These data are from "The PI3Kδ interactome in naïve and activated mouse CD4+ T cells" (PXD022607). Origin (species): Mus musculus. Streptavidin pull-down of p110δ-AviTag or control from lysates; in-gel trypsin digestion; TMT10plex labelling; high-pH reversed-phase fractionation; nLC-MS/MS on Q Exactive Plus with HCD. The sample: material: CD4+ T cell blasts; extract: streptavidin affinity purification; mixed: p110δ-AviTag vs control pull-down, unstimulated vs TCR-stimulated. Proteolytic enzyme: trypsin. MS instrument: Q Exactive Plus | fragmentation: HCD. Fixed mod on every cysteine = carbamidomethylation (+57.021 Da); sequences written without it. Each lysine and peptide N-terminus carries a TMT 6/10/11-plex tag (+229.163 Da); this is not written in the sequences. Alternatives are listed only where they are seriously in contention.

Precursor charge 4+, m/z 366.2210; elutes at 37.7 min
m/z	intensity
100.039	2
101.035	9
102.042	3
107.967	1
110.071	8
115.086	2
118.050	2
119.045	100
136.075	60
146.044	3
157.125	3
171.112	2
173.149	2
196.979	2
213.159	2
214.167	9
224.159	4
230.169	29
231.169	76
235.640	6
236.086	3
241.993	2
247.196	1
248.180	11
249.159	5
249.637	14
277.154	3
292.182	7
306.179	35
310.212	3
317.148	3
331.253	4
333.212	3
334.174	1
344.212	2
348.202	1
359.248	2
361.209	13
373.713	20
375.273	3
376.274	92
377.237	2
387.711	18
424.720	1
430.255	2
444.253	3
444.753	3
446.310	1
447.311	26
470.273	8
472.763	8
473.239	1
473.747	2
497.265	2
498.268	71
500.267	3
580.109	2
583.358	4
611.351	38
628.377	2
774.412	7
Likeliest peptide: MHLYLGAAK
Posterior probability: 99%
Mods: only the fixed ones
Elemental formula: C62[13C]8H114N14[15N]2O15S
Mass error: -2.1 ppm
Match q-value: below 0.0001
Precursor neutral mass: 1460.855 Da
Annotated peaks: 110.071 imm H | 136.075 imm Y | 171.112 int. LG | 224.159 y2(2+) | 230.169 intact tag | 249.159 int. LY-CO | 249.637 b2(2+) | 277.154 int. LY | 306.179 b3(2+) | 333.212 a1 | 334.174 int. YLG | 359.248 y1-NH3 | 361.209 b1 | 376.274 y1 | 387.711 b4(2+) | 444.253 b5(2+) | 444.753 b5(2+)+i | 447.311 y2 | 470.273 a2 | 472.763 b6(2+) | 498.268 b2 | 583.358 a3 | 611.351 b3 | 774.412 b4